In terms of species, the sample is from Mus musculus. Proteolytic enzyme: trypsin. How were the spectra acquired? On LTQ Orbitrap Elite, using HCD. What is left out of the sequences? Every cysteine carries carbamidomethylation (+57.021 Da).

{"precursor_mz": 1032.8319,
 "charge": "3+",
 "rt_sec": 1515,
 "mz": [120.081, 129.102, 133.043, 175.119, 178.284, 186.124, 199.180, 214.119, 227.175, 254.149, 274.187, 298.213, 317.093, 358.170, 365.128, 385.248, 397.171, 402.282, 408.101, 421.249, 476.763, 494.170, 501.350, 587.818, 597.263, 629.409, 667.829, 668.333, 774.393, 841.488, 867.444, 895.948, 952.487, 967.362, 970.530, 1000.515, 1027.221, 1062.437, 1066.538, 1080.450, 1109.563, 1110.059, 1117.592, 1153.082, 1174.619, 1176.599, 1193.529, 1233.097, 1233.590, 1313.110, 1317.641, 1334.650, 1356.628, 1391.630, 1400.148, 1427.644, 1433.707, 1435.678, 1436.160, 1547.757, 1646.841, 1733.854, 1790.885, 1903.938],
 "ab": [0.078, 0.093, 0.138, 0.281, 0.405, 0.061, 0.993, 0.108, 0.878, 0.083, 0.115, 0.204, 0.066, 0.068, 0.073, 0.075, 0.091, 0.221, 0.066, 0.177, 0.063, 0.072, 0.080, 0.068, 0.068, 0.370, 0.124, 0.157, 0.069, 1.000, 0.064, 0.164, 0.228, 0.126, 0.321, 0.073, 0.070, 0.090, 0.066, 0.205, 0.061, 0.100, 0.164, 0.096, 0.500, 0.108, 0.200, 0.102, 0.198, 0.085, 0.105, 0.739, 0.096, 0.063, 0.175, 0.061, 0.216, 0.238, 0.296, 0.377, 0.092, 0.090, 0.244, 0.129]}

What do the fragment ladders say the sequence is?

The uncharged mass of the precursor at m/z 1032.8319 (3+) is 3095.474 Da.

We read the y series from the C-terminus, starting from water plus a proton (19.018):
y1 175.119: +156.101 = R
y2 274.187: +99.068 = V
y3 402.282: +128.095 = K
y4 501.350: +99.068 = V
y5 629.409: +128.059 = Q
y7 841.488: +212.079 = perhaps D + P (order unknown)
y8 970.530: +129.042 = E
y9 1117.592: +147.062 = F
y10 1174.619: +57.027 = G
y11 1334.650: +160.031 = C(+57.02)
y12 1433.707: +99.057 = V
y13 1547.757: +114.050 = N
y14 1646.841: +99.084 = V
y15 1733.854: +87.013 = S
y16 1790.885: +57.031 = G
Remaining mass between the last y ion and MH+: 1305.60 = an unassigned stretch

Starting from a proton (1.007), the b series reads from the N-terminus:
b2 227.175: +226.168 = maybe L/I + L/I
b3 298.213: +71.038 = A
b4 385.248: +87.035 = S
b? 1080.450: +695.202 = an unassigned stretch
b? 1193.529: +113.079 = L/I

The complement of y 1790.885 lies 113.07 from b 1193.529: L/I

Reading, N- to C-terminus: <226.168>AS<695.202>LLGSVNVCGFE<212.079>QVKVR (unresolved stretches are given as masses). L stands for leucine or isoleucine, which have the same mass.

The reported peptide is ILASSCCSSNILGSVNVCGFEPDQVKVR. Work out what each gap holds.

226.168: IL, 226.168 by calculation
695.202: SC[+57.0215]C[+57.0215]SSN, 695.200 by calculation
212.079: PD, 212.080 by calculation
Whole peptide: calculated 3095.484 Da, measured 3095.474.

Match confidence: confident
Marked peaks: y7 = 841.488; a2 = 199.180; b2 = 227.175; y11 = 1334.650; y10 = 1174.619; y13 = 1547.757; y5 = 629.409; y8 = 970.530; y1 = 175.119; y16 = 1790.885; y26(2+) = 1435.678; y17(2+) = 952.487; y3 = 402.282; y12 = 1433.707; b10 = 1080.450; b3 = 298.213; b11 = 1193.529; y22(2+) isotope = 1233.590; y7(2+) = 421.249; y25(2+) = 1400.148; y9 = 1117.592; y16(2+) = 895.948; y11(2+) isotope = 668.333; immonium C(cam) = 133.043; y11(2+) = 667.829; y2 = 274.187; internal VN = 214.119; y22(2+) = 1233.097; y20(2+) isotope = 1110.059; y24(2+) = 1356.628; y21(2+) = 1153.082; y14 = 1646.841; b10-H2O = 1062.437; y15 = 1733.854; y23(2+) = 1313.110; y4 = 501.350; immonium F = 120.081; b4 = 385.248; internal CGF = 365.128; y18-NH3(2+) = 1000.515; internal CGFE = 494.170; y13(2+) = 774.393; y10(2+) = 587.818; internal GSVN = 358.170; internal SCC = 408.101; y15(2+) = 867.444; y8-H2O(2+) = 476.763; y25-NH3(2+) = 1391.630; internal VN-CO = 186.124; y20(2+) = 1109.563